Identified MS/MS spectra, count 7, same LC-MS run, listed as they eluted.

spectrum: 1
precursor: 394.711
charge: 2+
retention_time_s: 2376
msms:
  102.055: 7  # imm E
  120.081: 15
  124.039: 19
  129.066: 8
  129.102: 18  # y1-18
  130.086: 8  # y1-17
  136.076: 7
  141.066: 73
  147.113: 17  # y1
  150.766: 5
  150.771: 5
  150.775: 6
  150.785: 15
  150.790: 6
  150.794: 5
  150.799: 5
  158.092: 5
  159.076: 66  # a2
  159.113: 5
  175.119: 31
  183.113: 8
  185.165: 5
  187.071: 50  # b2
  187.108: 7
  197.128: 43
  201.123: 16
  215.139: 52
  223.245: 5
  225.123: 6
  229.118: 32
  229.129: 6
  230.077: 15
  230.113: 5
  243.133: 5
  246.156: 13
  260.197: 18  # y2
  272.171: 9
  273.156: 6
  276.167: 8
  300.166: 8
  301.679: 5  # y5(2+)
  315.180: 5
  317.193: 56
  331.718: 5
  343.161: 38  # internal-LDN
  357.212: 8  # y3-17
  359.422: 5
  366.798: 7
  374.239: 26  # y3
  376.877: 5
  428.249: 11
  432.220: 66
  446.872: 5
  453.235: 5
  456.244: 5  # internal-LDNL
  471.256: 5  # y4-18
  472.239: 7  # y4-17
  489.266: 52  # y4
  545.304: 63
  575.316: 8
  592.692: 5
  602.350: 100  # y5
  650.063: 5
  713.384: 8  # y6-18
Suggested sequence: GELDNLK [confident]
Molecular formula: C33H57N9O13 | Calculated mass: 787.4076 Da

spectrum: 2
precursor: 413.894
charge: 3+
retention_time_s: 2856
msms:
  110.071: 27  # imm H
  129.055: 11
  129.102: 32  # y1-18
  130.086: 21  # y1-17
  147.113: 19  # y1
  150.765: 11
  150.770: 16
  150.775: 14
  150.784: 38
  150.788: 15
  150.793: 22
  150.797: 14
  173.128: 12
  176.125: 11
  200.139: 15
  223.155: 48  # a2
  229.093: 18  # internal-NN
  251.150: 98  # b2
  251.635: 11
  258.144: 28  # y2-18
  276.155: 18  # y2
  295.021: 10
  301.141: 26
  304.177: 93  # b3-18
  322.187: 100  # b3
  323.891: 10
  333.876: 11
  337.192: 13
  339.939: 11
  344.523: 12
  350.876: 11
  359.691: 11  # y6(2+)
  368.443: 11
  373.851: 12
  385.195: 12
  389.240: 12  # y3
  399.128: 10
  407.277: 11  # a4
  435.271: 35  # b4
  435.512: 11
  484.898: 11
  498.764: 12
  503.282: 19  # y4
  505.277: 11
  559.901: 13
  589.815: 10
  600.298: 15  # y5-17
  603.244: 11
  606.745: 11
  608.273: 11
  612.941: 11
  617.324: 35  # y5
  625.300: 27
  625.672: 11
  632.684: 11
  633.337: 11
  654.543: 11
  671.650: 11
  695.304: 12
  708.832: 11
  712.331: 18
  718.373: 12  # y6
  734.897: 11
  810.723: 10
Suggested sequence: HLALSTNNIEK [confident]
Molecular formula: C53H90N16O18 | Calculated mass: 1238.6619 Da

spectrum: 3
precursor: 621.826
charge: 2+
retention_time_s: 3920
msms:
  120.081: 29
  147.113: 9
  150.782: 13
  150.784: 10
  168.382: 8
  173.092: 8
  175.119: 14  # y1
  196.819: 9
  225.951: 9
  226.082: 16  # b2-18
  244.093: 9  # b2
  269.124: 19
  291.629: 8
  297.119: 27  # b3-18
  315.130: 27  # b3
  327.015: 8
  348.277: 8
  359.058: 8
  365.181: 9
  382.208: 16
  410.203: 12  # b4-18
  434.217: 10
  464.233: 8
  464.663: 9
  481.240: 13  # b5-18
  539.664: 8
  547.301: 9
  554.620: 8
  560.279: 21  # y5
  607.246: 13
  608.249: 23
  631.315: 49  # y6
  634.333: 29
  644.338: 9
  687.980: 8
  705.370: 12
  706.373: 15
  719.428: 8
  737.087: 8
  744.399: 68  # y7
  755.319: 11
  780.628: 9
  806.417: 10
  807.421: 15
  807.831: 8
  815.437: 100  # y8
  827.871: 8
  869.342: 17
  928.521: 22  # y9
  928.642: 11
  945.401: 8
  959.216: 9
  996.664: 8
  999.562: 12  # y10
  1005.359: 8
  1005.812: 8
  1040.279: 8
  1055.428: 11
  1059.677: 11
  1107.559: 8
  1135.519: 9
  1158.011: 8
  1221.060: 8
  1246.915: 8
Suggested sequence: ENALALAQEAGR [confident]
Molecular formula: C51H87N17O19 | Calculated mass: 1241.6364 Da

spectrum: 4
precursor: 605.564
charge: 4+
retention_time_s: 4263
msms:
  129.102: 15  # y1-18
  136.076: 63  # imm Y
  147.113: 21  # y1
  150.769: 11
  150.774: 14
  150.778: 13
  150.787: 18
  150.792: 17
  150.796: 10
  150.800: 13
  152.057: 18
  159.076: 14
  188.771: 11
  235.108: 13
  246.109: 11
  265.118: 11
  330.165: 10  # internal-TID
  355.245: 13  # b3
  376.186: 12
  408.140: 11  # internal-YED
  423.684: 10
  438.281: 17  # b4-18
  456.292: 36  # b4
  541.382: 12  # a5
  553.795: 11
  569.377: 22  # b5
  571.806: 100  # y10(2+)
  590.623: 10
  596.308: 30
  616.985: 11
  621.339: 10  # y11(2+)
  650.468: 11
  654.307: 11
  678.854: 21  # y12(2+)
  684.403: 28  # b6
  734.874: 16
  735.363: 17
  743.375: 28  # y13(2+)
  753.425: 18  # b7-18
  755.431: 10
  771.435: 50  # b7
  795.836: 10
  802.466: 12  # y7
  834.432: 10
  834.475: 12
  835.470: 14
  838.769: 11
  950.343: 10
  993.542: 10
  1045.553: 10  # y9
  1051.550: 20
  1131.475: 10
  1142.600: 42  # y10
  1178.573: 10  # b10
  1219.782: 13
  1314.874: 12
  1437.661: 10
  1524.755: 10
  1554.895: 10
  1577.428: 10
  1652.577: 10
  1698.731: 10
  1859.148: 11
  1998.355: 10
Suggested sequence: RVVTIDSYEDVPENDEVALKK [confident]
Molecular formula: C105H171N27O38 | Calculated mass: 2418.2278 Da

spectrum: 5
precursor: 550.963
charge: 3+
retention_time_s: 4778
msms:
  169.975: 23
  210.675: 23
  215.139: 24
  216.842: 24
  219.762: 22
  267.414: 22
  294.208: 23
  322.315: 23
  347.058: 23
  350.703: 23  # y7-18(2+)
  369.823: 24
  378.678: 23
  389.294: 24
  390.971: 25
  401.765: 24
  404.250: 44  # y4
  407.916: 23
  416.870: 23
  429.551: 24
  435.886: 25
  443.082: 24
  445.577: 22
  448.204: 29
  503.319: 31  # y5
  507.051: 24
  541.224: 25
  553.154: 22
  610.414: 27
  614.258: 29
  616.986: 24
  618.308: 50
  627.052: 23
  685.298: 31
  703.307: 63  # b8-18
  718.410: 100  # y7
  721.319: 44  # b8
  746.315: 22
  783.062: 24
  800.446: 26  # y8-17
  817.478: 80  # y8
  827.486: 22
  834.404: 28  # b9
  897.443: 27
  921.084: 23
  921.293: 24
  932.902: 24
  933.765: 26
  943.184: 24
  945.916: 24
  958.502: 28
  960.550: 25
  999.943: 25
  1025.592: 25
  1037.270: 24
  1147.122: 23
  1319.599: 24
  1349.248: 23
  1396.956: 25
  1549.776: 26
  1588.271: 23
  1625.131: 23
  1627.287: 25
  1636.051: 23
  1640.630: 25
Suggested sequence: SM[+15.9949]VATGSALVNTVTGVK [fairly confident]
Molecular formula: C69H123N19O25S | Calculated mass: 1649.8658 Da

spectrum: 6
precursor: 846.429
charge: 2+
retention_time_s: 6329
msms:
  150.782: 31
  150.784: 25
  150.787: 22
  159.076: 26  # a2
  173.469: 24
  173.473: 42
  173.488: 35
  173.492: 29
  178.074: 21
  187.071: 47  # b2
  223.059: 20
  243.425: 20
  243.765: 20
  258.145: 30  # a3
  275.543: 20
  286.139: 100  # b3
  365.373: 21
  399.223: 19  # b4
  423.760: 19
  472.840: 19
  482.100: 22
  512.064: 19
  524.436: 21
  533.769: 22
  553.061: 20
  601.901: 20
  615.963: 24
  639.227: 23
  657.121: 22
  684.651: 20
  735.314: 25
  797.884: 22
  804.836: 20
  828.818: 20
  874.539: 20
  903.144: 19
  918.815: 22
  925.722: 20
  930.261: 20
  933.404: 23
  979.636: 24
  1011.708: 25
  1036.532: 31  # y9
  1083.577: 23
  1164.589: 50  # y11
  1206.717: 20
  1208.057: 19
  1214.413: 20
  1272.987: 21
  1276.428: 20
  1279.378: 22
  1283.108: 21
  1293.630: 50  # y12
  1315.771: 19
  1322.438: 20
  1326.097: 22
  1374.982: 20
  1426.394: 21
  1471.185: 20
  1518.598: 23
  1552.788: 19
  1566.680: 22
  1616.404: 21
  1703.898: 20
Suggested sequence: DAVIEGADFTNALLDK [fairly confident]
Molecular formula: C74H118N18O27 | Calculated mass: 1690.8414 Da

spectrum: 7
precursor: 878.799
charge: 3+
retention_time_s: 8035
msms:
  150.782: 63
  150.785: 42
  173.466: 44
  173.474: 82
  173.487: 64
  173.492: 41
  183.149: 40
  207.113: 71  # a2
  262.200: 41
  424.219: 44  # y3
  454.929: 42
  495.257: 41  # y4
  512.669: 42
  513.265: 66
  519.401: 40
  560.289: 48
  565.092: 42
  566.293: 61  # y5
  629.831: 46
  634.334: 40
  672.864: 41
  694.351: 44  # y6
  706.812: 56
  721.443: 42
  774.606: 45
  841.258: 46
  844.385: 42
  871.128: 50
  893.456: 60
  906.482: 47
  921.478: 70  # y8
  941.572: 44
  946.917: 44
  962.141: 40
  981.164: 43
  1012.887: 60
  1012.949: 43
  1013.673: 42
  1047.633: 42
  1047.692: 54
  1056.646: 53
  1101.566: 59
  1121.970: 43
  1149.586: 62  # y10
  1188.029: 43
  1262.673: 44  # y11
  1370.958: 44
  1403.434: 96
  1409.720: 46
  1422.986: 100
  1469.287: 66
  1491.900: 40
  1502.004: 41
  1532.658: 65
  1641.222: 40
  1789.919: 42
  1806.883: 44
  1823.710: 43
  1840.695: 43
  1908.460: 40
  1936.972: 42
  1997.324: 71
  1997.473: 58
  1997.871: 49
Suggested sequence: AYPLADAQLTNTILDIVQQAANYK [fairly confident]
Molecular formula: C118H188N30O38 | Calculated mass: 2633.3701 Da

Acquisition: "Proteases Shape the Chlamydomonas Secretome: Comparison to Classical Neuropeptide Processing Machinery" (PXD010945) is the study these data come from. Sample organism: Chlamydomonas reinhardtii. Sample details: material: soluble secretome of mating gametes; extract: SDS-PAGE gel slice, tryptic digest. Proteins were proteolysed with trypsin. Spectra were acquired on Orbitrap Fusion.